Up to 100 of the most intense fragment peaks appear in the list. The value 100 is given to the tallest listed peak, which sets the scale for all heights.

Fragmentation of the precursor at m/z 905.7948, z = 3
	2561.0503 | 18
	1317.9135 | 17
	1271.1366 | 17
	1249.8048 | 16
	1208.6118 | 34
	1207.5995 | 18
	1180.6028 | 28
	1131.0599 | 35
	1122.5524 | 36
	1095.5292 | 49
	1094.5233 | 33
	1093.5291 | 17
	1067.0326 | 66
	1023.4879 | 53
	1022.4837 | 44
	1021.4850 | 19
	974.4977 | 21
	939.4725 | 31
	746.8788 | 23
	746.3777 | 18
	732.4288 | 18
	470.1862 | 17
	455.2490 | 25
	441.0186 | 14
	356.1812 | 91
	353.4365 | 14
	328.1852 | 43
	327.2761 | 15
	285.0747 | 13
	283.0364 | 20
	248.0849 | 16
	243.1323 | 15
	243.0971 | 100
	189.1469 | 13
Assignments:
746.3777	y13²⁺
974.4977	y18²⁺
1067.0326	y20²⁺ +GQ
1131.0599	y21²⁺ +Q
1180.6028	y22²⁺ +V
243.0971	b2 +(+42.01)-AE
356.1812	b3 +L
455.2490	b4 +V
1271.1366	b24²⁺
1122.5524	y21-NH3²⁺
1207.5995	b12-NH3
328.1852	a3
243.1323	int EL
746.8788	y13²⁺ M+1
Possible sequences:
1) (+42.01)-AELVQGQASVAQPGTKDDFADTIRR [90%]
Modified residues: acetylation on the N-terminus | Molecular formula: C115H187N35O41 | Calculated monoisotopic mass: 2714.3624 Da | Precursor error: +0.1 ppm | Matched intensity: 53% | Protein: Far upstream element (FUSE) binding protein 3 (FUBP3, A0A671YPZ9) | Neutral mass: 2714.363 Da

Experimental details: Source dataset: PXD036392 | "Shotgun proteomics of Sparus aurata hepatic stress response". Species sampled: Sparus aurata. The sample: material: liver; trial: overcrowding; time: 54 days. Proteolysis was carried out with trypsin. Note that the instrument was Q Exactive.